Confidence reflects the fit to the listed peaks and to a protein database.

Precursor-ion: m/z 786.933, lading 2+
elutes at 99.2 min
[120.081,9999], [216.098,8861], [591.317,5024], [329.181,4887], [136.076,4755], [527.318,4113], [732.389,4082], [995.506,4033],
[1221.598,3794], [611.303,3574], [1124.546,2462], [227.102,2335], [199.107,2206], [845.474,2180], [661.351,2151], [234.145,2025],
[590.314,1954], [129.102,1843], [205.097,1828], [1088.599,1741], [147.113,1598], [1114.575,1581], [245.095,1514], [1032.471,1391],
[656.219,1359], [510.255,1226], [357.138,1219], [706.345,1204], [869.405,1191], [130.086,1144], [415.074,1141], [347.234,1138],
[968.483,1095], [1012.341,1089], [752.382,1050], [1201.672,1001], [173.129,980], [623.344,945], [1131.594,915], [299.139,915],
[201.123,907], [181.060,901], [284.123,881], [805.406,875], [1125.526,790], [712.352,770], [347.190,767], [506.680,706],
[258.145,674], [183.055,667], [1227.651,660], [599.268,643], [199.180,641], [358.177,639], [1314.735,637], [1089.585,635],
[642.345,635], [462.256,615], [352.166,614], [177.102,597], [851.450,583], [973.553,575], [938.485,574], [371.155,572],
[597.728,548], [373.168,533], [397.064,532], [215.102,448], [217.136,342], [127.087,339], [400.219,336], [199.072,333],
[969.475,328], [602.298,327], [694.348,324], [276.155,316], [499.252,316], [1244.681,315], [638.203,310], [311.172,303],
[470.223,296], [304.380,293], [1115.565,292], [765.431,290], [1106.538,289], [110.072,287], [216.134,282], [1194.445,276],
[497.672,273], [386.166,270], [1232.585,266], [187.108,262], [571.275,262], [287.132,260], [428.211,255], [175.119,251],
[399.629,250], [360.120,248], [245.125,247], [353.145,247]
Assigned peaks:
- 129.10: y1-18
- 130.09: y1-17
- 147.11: y1
- 199.07: b2-17
- 216.10: b2
- 216.13: y2-18
- 234.15: y2
- 311.17: b3-18
- 329.18: b3
- 400.22: int(IDK(carb))
- 462.26: y4
- 590.31: y6
- 661.35: y7
- 732.39: y8
- 845.47: y9
- 1114.58: y11-17
- 1131.59: y11
- 1227.65: y12-17
- 1244.68: y12
Hits: {"SQLIDK(carb)IAAGADISK": "90%"}
Modified residues: carbamylation on K6; Calculated mass: 1571.8519 Da; Bond coverage: 10 of 14; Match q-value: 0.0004; Order not fixed by the main ion series: S1-Q2, D5-K6, G10-A11, D12-I13

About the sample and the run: Proteins were proteolysed with trypsin. Instrument used: Q Exactive HF. Fragmentation used: HCD.